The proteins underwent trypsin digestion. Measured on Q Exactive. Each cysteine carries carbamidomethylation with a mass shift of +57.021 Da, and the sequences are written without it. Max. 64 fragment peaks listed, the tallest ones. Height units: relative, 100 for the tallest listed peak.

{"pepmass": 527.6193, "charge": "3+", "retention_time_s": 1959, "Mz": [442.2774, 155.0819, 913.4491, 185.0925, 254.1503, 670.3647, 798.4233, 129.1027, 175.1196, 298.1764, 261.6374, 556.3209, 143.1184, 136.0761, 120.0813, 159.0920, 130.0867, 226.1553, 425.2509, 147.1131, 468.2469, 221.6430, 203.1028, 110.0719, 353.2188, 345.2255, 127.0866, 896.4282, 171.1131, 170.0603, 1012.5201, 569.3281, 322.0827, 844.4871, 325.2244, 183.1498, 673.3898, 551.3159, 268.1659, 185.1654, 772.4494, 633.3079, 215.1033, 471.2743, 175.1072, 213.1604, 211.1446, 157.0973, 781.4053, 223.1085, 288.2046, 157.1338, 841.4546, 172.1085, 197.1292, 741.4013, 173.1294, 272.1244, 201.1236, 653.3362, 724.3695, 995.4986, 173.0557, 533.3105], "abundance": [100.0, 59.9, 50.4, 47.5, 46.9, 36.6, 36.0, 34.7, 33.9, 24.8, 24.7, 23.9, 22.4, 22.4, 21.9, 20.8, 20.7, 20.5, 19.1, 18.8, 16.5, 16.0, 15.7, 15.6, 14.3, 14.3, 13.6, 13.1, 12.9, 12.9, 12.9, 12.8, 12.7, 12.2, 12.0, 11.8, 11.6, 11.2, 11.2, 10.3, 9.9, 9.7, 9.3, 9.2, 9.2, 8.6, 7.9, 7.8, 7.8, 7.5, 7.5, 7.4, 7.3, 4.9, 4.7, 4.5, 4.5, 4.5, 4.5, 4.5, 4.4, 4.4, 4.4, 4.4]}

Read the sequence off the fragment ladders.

At charge 3+, a precursor m/z of 527.6193 gives a neutral mass of 1579.836 Da.

y ladder (C-terminus first), start = water + proton (19.018):
y1 175.1196: +156.1018 = R
y2 288.2046: +113.0850 = L/I
y3 345.2255: +57.0209 = G
y4 442.2774: +97.0519 = P
y5 556.3209: +114.0435 = N
y6 670.3647: +114.0438 = N
y7 741.4013: +71.0366 = A
y8 798.4233: +57.0220 = G
y9 913.4491: +115.0258 = D
y10 1012.5201: +99.0710 = V
MH+ - last y ion: 568.32 = a stretch of undetermined residues

Take a proton (1.007) as the start and read the b series from the N-terminus:
b2 203.1028: +202.0955 = a gap that fits A + M, or T + T (order open)
b? 569.3281: +366.2253 = a stretch of undetermined residues

Putting the steps together: [202.0955 Da][366.2253 Da]VDGANNPGLR. This is not a full sequence. Any L could be I.

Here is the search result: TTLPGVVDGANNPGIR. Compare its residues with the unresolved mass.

202.0955: TT, 202.095 by calculation
366.2253: LPGV, 366.227 by calculation
Calculated mass 1579.832 Da; observed 1579.836 Da.

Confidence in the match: 99%
Ions assigned:
- 175.12: y1
- 288.20: y2
- 345.23: y3
- 442.28: y4
- 221.64: y4^2
- 556.32: y5
- 670.36: y6
- 741.40: y7
- 798.42: y8
- 913.45: y9
- 1012.52: y10
- 203.10: b2
- 569.33: b6
- 425.25: y4-17
- 653.34: y6-17
- 724.37: y7-17
- 896.43: y9-17
- 995.50: y10-17
- 185.09: b2-18
- 298.18: b3-18
- 551.32: b6-18
- 175.11: a2
- 127.09: PG-28 internal
- 129.10: GV-28 internal
- 143.12: GI-28 internal
- 155.08: PG internal
- 157.10: GV internal
- 171.11: GI internal
- 173.06: DG internal
- 183.15: LP-28 internal
- 211.14: LP internal
- 215.10: VD internal
- 254.15: PGV internal
- 268.17: LPG internal
- 272.12: VDG internal
- 353.22: PGVV internal
- 468.25: PGVVD internal